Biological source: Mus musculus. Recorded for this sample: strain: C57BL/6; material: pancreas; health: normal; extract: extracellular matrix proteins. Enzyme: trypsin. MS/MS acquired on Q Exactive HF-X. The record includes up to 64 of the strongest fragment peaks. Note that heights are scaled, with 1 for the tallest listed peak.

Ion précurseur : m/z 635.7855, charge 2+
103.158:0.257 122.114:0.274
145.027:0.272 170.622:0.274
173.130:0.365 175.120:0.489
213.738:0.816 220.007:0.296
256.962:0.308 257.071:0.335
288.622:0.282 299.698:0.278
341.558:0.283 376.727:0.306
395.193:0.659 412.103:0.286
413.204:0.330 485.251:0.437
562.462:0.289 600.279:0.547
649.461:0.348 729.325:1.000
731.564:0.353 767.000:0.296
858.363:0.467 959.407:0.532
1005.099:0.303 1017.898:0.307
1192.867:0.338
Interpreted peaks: 175.120 y1, 395.193 b4-18, 413.204 b4, 485.251 y3, 600.279 y4, 729.325 y5, 858.363 y6, 959.407 y7
Possible sequences:
- (pyro)-QTVTEEDFYR	high, 99%
PTMs: cyclisation to pyroglutamate on the N-terminus
Chemical formula: C56H79N13O21
Mass error: +4.0 ppm
Intensity explained: 39%
Cleavages seen: 6 of 9
From protein: Bile salt-activated lipase (Cel, Q64285)
Residues: 357-366
Protein's organism: Mus musculus
Precursor neutral mass: 1269.556 Da
Stretches of unproven order: Q1-V3, F8-Y9